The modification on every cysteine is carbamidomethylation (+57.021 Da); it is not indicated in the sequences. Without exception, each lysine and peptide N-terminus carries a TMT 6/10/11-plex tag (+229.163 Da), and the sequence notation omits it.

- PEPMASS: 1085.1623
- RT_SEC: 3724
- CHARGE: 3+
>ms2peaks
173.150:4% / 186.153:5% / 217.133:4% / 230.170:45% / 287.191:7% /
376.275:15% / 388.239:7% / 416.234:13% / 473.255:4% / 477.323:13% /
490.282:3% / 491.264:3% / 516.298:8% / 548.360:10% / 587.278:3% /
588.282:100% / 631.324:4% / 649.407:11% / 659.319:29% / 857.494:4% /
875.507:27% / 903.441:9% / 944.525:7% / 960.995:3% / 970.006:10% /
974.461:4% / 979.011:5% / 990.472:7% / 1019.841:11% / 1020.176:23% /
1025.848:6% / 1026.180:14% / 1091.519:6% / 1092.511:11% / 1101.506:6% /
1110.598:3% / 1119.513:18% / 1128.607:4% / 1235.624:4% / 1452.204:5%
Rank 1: GEGDAPFSEPGTTS(+79.97)TQRPSS(+79.97)PETATK
Posterior probability: 25%
Also possible: GEGDAPFSEPGT(+79.97)TSTQRPSS(+79.97)PETATK (20%); GEGDAPFSEPGTT(+79.97)STQRPSS(+79.97)PETATK (20%); GEGDAPFSEPGTTST(+79.97)QRPSS(+79.97)PETATK (15%)
The doubt is over which residue is modified.
Fragment matches (top candidate):
230.170 intact tag
287.191 b1
376.275 y1
388.239 a2
416.234 b2
473.255 b3
477.323 y2
548.360 y3
588.282 b4
631.324 a5
649.407 y4
659.319 b5
857.494 y6-H2O
875.507 y6
903.441 b7
944.525 y7-H3PO4
990.472 b8
1091.519 a9
1101.506 b9-H2O
1119.513 b9
1128.607 y9-H3PO4

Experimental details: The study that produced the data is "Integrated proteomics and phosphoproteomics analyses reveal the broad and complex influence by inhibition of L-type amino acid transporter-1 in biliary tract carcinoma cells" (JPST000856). Origin (species): Homo sapiens. Four biliary tract cancer cell lines were treated with the LAT1-specific inhibitor JPH203 to examine changes in protein expression and phosphorylation signalling. Treated and control samples of each cell line were labelled with tandem mass tags and analysed as whole proteome and as IMAC-enriched phosphoproteome, each labelled set split into several fractions. Digestion protease: trypsin. Analysis was carried out on Q Exactive.